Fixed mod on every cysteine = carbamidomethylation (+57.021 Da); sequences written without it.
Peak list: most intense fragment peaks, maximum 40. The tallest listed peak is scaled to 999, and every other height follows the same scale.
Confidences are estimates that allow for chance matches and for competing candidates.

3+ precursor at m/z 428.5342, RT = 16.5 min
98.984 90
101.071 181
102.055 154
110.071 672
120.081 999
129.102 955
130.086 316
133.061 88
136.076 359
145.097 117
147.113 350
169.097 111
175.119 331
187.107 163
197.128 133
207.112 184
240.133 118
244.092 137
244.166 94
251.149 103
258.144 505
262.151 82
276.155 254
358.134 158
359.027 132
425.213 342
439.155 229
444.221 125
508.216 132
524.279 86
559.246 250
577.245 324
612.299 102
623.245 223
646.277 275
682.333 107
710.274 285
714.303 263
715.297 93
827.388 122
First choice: VNDQLHGEDEK (confidence 99%)
Theoretical neutral mass: 1282.5790 Da | Mass error: +1.4 ppm | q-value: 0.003 | Protein match: Innexin (inx, A0A8S3PTP2) | Position in protein: 332-342 | Organism: Mytilus edulis | Order not fixed by the main ion series: V1-Q4, G7-D9
Matched peaks: 147.113 = y1, 276.155 = y2, 577.245 = y5, 714.303 = y6, 827.388 = y7, 129.102 = y1-H2O, 130.086 = y1-NH3, 258.144 = y2-H2O, 358.134 = int. NDQ, 439.155 = int. HGED, 101.071 = imm. Q, 102.055 = imm. E, 110.071 = imm. H

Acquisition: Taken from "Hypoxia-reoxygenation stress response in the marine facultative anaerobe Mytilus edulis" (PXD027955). The sample comes from Mytilus edulis. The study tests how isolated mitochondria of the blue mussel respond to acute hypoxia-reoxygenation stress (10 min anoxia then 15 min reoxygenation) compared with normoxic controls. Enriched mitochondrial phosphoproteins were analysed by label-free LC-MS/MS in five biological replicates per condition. Sample details: material: digestive gland mitochondria; extract: phosphoprotein enrichment; treatment: hypoxia-reoxygenation (10 min anoxia, 15 min reoxygenation). Proteolytic enzyme: trypsin. Instrument = Q Exactive.